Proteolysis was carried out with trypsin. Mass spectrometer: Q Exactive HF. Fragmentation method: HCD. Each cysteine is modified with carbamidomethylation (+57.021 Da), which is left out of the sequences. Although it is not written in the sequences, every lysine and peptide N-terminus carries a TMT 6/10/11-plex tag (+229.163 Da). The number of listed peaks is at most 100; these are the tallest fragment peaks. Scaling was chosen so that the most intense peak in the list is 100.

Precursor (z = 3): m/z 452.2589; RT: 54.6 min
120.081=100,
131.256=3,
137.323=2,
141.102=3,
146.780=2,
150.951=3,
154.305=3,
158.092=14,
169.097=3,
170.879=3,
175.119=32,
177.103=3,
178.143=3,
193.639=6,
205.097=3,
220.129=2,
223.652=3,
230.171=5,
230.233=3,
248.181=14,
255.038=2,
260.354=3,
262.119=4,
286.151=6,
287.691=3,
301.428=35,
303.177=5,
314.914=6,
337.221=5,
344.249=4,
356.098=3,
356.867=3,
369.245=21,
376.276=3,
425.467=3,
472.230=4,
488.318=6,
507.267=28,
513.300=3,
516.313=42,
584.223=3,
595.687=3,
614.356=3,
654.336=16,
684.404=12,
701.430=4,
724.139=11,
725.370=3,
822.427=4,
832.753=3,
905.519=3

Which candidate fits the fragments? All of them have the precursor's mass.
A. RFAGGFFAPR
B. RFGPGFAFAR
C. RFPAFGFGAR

(C)

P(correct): 0.99
Ions assigned: immonium F 120.081 | b2-NH3+ 516.313 | y1+ 175.119 | y5+ 507.267 | y6+ 654.336 | y1-NH3+ 158.092 | b4-NH3+ 684.404 | b1++ 193.639 | y3-NH3+ 286.151 | y3+ 303.177 | cleaved tag 230.171 | b4+ 701.430 | internal GFG 262.119 | y8+ 822.427 | internal PA 169.097 | b6+ 905.519 | y7+ 725.370 | internal FG-CO 177.103 | internal FG 205.097 | internal PA-CO 141.102